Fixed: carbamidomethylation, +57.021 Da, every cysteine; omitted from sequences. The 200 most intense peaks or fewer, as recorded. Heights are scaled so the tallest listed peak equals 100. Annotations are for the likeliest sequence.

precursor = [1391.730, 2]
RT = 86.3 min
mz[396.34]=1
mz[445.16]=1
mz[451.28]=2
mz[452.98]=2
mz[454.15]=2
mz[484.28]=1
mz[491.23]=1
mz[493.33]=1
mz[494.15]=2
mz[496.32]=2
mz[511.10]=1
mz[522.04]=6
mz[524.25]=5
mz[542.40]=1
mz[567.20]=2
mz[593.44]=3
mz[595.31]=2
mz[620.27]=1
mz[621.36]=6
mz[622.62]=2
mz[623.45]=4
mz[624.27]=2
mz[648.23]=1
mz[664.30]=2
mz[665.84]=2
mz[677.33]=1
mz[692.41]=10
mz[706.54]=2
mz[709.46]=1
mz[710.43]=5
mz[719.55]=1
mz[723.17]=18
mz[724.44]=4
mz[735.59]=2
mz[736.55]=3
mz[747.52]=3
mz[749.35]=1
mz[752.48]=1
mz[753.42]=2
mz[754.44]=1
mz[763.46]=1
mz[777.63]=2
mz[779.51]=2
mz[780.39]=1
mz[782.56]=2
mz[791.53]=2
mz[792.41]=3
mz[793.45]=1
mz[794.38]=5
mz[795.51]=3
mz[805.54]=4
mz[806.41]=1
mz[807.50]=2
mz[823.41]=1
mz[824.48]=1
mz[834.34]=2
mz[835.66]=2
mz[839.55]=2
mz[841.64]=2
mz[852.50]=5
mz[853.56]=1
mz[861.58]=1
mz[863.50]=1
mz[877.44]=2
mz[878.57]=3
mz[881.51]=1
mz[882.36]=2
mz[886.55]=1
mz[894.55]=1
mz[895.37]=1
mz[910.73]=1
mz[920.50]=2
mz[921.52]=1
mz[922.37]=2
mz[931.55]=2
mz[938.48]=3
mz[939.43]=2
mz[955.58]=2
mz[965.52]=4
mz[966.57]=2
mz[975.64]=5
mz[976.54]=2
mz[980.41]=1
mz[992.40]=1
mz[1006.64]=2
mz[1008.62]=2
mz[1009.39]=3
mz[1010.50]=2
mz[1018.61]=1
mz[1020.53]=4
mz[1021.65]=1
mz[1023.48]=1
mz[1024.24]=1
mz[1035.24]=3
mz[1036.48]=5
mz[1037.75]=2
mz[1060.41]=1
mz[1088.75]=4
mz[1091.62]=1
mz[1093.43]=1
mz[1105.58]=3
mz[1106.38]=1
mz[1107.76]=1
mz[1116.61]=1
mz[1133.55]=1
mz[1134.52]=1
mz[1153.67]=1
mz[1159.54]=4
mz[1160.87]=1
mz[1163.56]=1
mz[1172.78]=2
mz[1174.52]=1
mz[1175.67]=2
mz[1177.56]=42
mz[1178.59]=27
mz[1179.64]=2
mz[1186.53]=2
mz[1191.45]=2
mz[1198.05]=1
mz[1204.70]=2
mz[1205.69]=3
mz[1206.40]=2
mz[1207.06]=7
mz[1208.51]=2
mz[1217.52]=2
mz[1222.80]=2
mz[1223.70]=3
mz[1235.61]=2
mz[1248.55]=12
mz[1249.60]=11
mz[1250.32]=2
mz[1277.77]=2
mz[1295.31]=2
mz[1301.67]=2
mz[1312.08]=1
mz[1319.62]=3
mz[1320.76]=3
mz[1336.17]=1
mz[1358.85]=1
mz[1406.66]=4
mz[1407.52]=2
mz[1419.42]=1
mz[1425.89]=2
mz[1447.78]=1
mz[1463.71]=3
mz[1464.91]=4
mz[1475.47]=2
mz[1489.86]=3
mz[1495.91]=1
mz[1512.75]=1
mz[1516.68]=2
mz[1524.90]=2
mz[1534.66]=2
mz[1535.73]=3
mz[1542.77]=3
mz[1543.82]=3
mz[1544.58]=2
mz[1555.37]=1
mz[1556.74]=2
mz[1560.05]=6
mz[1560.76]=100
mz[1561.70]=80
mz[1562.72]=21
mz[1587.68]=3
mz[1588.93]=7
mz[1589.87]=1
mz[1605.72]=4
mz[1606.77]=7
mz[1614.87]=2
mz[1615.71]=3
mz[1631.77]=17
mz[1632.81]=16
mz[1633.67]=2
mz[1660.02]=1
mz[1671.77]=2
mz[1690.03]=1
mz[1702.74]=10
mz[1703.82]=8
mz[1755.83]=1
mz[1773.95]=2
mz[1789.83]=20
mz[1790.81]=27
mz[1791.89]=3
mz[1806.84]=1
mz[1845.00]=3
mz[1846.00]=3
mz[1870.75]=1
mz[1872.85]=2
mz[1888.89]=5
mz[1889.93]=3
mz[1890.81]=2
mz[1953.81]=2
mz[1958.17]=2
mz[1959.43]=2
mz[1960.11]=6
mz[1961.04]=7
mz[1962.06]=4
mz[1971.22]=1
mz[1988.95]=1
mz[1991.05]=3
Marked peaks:
794.38 → y8
938.48 → y10
1009.39 → y11
1177.56 → y13
1248.55 → y14
1406.66 → y16
1560.76 → y18
1631.77 → y19
1702.74 → y20
1789.83 → y21
1888.89 → y22
724.44 → b9
1605.72 → b20
1773.95 → b22
1845.00 → b23
1159.54 → y13-H2O
1542.77 → y18-H2O
805.54 → b10-H2O
975.64 → b12-H2O
1204.70 → b15-H2O
965.52 → a12
723.17 → y7 or y17-H2O^2+
806.41 → b10-H2O M+1
939.43 → y10 M+1
1010.50 → y11 M+1
1178.59 → y13 M+1
1249.60 → y14 M+1
1407.52 → y16 M+1
1561.70 → y18 M+1
1632.81 → y19 M+1
1703.82 → y20 M+1
1790.81 → y21 M+1
1846.00 → b23 M+1
1889.93 → y22 M+1
ID: LASVPAGGAVAVSAAPGSAAPAAGSAPAAAEEK[Label:13C(6)15N(2)] (prob. 99%)
Monoisotopic mass: 2781.4388 Da | Bonds covered: 12 of 32 | Protein: Large ribosomal subunit protein P2 (RPLP2, P05387) | Protein positions: 62-94 | Species: Homo sapiens | Neutral mass: 2781.445 Da | Order not fixed by the main ion series: L1-A9, V10-A11, P16-G17, S18-A19, P21-A22, G24-S25, A26-K33

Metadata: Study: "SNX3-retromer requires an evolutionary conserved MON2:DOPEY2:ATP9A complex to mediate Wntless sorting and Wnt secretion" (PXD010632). The material is from Homo sapiens. The sample: strain: RPE-1; material: cell lysate; extract: GFP nanotrap immunoprecipitation; silac channels: GFP (light), GFP-SNX3 (medium), GFP-SNX12 (heavy). Enzyme: trypsin. MS instrument: LTQ Orbitrap Velos | fragmentation: CID. Expect fragment mass errors of up to 0.5 m/z.